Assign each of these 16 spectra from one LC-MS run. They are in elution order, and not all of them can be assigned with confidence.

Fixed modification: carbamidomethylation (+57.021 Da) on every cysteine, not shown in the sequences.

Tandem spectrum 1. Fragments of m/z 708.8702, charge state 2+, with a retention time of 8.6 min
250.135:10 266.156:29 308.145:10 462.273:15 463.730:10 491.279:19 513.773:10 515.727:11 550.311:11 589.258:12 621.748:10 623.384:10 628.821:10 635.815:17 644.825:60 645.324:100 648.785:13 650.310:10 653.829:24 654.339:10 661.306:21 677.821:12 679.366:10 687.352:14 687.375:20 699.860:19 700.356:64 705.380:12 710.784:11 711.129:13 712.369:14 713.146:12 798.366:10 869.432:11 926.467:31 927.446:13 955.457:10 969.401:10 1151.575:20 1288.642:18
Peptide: KHT[-18.0106]LSYVDVSTGK (confidence 85%)
Bond coverage: 6 of 12
Fragment assignments: p-NH3++ = 700.356, y12++ = 644.825, b8+ = 926.467, b2+ = 266.156, y11+ = 1151.575, y7-H2O+ = 687.375, y5+ = 491.279, p-H2O++ = 699.860, y12+ = 1288.642, b12++ = 635.815, b4+ = 462.273, b6+ = 712.369, y7+ = 705.380, y9+ = 955.457, b8++ = 463.730

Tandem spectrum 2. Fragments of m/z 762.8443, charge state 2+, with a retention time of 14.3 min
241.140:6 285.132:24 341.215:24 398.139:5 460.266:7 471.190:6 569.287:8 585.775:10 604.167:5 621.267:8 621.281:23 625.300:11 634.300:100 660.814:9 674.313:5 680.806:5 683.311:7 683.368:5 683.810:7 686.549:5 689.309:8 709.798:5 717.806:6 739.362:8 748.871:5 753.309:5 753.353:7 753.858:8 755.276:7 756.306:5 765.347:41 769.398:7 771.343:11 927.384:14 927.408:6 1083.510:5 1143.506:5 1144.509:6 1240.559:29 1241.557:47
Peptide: FHPSEGVSDTSFSK (confidence 90%)
Bond coverage: 5 of 13
Fragment assignments: y12+ = 1240.559, b2+ = 285.132, y7+ = 771.343, y13++ = 689.309, y5+ = 569.287, y11+ iso1 = 1144.509, y11+ = 1143.506

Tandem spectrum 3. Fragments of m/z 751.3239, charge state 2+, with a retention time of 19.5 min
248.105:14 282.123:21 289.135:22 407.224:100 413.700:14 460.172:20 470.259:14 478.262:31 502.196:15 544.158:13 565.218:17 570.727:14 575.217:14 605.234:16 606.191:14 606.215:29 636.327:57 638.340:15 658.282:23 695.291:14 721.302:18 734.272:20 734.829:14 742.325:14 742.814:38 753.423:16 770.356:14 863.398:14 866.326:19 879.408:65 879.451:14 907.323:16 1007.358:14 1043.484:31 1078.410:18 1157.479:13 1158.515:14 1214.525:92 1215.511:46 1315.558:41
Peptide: WTGDYQDGTAPYK (confidence 99%)
Bond coverage: 8 of 12
Fragment assignments: y3+ = 407.224, y11+ = 1214.525, y8+ = 879.408, y6+ = 636.327, y12+ = 1315.558, p-NH3++ = 742.814, y4+ = 478.262, y12++ = 658.282, b6-NH3+ = 734.272, b4+ = 460.172, b7+ = 866.326, b10-NH3+ = 1078.410, b5-H2O+ = 605.234, p-H2O++ = 742.325, b9-NH3+ = 1007.358, y10+ = 1157.479

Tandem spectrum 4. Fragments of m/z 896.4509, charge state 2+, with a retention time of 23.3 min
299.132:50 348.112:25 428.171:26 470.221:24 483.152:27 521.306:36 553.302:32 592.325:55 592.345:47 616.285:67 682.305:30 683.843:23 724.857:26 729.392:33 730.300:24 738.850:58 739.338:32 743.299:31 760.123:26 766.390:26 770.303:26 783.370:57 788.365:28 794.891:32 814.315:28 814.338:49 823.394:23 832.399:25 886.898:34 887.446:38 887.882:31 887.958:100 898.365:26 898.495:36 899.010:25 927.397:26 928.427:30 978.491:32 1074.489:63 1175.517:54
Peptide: LLSGGGSGHEPAHAGFIGK (confidence 85%)
Bond coverage: 7 of 18
Fragment assignments: p-NH3++ = 887.958, y17++ = 783.370, y6+ = 592.345, p-H2O++ = 887.446, y5+ = 521.306, y7+ = 729.392, b17++ = 794.891, b9+ = 766.390, b18++ = 823.394

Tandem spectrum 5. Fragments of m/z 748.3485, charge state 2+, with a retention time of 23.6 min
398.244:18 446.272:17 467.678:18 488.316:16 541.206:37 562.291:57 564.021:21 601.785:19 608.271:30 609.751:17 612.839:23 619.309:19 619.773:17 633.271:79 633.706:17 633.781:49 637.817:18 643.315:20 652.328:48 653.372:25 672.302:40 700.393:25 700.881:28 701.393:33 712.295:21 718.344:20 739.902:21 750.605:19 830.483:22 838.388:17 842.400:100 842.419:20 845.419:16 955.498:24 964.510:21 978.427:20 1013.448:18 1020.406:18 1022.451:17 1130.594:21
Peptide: [-18.0106]-EM[+15.9949]NPALGIDCLHK (confidence 40%)
Fragment assignments: y10++ = 562.291, y5+ = 672.302, b5+ = 541.206, y8+ = 955.498, y7+ = 842.419, y11++ = 619.309

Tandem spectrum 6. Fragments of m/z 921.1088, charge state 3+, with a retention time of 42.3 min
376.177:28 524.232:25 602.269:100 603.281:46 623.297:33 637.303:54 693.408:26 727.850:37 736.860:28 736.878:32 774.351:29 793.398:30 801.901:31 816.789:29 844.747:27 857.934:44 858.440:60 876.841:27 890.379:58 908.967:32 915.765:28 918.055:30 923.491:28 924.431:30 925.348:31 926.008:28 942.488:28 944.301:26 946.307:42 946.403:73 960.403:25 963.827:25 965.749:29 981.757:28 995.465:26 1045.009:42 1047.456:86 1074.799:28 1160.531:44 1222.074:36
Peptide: LRPPVESYCSTPTLLTGDTAPEDNK (confidence 90%)
Bond coverage: 8 of 24
Fragment assignments: y5+ = 602.269, y10+ = 1047.456, y9+ = 946.403, b15++ iso1 = 858.440, b11-NH3++ = 637.303, y11+ = 1160.531, b15++ = 857.934, b19++ = 1045.009, y14-NH3++ = 727.850, y7+ = 774.351, b8+ = 942.488, y3+ = 376.177, y10++ = 524.232

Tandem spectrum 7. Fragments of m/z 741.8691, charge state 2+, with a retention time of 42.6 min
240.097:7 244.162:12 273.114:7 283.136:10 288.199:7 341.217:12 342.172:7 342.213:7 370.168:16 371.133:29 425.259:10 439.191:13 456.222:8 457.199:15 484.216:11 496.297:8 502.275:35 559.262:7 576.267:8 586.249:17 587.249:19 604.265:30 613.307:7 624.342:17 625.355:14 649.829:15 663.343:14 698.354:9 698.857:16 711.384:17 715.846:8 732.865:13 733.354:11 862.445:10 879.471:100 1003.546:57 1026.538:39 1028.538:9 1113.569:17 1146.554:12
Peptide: SPGQSFPASQAHLR (confidence 99%)
Bond coverage: 9 of 13
Fragment assignments: y8+ = 879.471, y9+ = 1026.538, b6+ = 604.265, b6-H2O+ = 586.249, y10+ = 1113.569, y6+ = 711.384, b4+ = 370.168, y12++ = 649.829, b5+ = 457.199, p-H2O++ = 732.865, b5-H2O+ = 439.191, p-NH3++ = 733.354, int. PGQ = 283.136, y8-NH3+ = 862.445, y3+ = 425.259, y13++ = 698.354, y4+ = 496.297, y2+ = 288.199, a4+ = 342.172, int. GQS = 273.114

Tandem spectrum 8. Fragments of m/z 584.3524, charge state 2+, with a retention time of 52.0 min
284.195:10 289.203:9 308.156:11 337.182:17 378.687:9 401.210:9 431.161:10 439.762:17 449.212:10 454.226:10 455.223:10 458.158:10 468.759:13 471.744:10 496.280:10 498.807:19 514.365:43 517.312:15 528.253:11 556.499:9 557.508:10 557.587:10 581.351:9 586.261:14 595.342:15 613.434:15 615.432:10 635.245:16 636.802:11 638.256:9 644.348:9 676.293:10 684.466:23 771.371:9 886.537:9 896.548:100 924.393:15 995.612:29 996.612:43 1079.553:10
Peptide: TAVET[-18.0106]AVLLLR (confidence 60%) / TAVE[-18.0106]TAVLLLR (confidence 30%)
The doubt is over which residue is modified.
Fragment assignments for the first candidate: y8+ = 896.548, y4+ = 514.365, y9+ = 995.612, y6+ = 684.466, y5+ = 613.434, int. AVL = 284.195

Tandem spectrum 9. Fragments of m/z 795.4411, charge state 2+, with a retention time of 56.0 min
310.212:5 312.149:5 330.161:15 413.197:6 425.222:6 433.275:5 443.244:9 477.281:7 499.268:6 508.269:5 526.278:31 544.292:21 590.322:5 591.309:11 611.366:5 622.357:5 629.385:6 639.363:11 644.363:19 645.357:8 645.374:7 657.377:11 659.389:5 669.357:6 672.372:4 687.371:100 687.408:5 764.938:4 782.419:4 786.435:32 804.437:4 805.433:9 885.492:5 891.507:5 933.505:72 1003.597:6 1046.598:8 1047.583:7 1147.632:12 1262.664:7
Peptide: LTLDTIFVPNTGK[+43.0058]K (confidence 85%)
Bond coverage: 7 of 13
Fragment assignments: y6+ = 687.371, y8+ = 933.505, y7+ = 786.435, b5-H2O+ = 526.278, b5+ = 544.292, int. TLD = 330.161, y10+ = 1147.632, b6+ = 657.377, b6-H2O+ = 639.363, b4+ = 443.244, y9+ = 1046.598, y11+ = 1262.664, y6-H2O+ = 669.357, b3-H2O+ = 310.212, int. TLD-H2O = 312.149, b8-H2O+ = 885.492, y5+ = 590.322, b7+ = 804.437

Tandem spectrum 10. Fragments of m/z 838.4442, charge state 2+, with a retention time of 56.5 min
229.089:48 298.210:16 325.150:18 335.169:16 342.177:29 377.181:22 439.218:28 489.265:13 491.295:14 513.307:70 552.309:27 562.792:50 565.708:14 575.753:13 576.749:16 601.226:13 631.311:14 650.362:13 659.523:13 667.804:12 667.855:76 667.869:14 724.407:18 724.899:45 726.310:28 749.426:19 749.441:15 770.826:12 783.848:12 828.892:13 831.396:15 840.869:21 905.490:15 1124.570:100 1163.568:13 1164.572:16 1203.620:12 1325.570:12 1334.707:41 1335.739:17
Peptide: NNLPLPDYVHPQLR (confidence 90%)
Bond coverage: 7 of 13
Fragment assignments: y9+ = 1124.570, y4+ = 513.307, y9++ = 562.792, b2+ = 229.089, y11+ = 1334.707, b3+ = 342.177, b4+ = 439.218, b5+ = 552.309, y12++ = 724.407, b3-NH3+ = 325.150, b10+ iso1 = 1164.572, y6+ = 749.441, y11++ = 667.869, y5+ = 650.362, b10+ = 1163.568

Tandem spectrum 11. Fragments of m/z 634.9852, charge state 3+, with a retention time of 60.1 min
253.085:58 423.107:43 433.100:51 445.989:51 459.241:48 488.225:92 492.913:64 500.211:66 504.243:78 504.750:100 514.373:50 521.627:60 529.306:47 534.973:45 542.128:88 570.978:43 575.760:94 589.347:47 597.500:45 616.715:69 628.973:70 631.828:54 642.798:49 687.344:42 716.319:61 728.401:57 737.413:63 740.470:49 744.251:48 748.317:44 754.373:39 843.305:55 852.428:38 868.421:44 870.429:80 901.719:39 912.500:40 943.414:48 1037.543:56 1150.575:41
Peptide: no reliable match

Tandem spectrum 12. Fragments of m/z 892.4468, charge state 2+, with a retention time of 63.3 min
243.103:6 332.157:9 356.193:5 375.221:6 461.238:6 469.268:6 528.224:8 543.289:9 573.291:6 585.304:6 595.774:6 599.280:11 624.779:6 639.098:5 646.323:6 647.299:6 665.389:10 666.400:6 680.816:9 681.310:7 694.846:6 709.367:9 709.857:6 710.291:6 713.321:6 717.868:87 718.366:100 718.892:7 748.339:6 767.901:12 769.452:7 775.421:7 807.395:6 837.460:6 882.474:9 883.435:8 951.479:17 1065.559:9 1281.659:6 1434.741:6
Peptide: YSVPLCIDGNPVLLSH (confidence 90%)
Bond coverage: 6 of 15
Fragment assignments: y13++ iso1 = 718.366, y13++ = 717.868, y9+ = 951.479, int. PLCID = 599.280, y6+ = 665.389, b3-H2O+ = 332.157, y13-NH3++ = 709.367, p-H2O++ = 883.435, y4+ = 469.268, y2+ = 243.103, y13+ = 1434.741, y3+ = 356.193

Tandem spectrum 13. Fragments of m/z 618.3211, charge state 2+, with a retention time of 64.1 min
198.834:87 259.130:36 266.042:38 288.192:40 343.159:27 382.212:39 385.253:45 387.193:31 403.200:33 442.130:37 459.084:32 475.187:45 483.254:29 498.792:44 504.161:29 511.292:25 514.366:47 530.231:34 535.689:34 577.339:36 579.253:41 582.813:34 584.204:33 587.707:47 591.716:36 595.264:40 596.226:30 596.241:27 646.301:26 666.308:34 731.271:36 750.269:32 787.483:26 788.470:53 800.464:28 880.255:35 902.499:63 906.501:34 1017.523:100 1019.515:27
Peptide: AFDDLCLLIR (confidence 99%)
Bond coverage: 5 of 9
Fragment assignments: y8+ = 1017.523, y7+ = 902.499, y4+ = 514.366, y9++ = 582.813, y6+ = 787.483

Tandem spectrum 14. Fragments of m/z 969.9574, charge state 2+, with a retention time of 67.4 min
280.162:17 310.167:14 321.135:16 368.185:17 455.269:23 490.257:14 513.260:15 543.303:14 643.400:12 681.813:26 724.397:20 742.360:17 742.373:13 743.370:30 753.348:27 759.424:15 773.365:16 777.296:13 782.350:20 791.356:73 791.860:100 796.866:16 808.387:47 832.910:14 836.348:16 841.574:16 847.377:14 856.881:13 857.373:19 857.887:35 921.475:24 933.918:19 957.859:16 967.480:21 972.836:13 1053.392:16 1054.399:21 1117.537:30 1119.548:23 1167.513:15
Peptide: ILMPSLS[+79.9663]PTMEEGNIVK (confidence 45%) / ILMPS[+79.9663]LSPTMEEGNIVK (confidence 5%)
The doubt is over which residue is modified.
Fragment assignments for the first candidate: y14++ iso1 = 791.860, y14++ = 791.356, y10+ = 1117.537, b4+ = 455.269, y14-H2O++ = 782.350, b7-H3PO4+ = 724.397, y14-H3PO4++ = 742.373, y15++ = 856.881

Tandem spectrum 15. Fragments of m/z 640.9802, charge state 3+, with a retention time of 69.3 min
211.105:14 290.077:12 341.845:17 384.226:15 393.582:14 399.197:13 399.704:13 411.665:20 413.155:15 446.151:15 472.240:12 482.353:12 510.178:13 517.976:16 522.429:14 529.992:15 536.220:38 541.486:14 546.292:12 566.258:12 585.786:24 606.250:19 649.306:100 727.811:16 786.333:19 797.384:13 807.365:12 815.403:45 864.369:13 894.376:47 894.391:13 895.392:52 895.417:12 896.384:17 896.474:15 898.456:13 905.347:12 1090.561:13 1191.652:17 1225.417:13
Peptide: KIDDIETVINMLCNSR (confidence 85%)
Bond coverage: 5 of 15
Fragment assignments: y5+ = 649.306, b7+ = 815.403, y4+ = 536.220, b8-H2O+ = 896.474, b7-NH3++ = 399.704, y7+ = 894.391, b4+ = 472.240

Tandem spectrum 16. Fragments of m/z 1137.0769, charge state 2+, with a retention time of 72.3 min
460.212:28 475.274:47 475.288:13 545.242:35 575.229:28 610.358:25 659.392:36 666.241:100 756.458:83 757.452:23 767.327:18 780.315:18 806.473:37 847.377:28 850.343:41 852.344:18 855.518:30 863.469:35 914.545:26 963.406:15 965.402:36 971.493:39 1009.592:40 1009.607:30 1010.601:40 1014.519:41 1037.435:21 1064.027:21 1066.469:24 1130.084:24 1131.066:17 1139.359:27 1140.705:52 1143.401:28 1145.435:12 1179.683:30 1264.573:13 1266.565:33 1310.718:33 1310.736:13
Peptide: FVSGCDPSIMGIGPVPAISGALK (confidence 75%)
Fragment assignments: y8+ = 756.458, b8+ = 850.343, y11+ = 1009.607, y9+ = 855.518, b9+ = 963.406, b12+ = 1264.573, y5+ = 475.288, y14+ = 1310.736

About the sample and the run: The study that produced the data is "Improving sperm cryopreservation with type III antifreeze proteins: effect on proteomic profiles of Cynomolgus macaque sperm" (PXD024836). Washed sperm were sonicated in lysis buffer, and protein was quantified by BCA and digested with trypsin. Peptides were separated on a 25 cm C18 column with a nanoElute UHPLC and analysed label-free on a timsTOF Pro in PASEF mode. Sample conditions: organism: Macaca fascicularis; material: sperm. Digestion protease: trypsin. Data were collected on timsTOF Pro.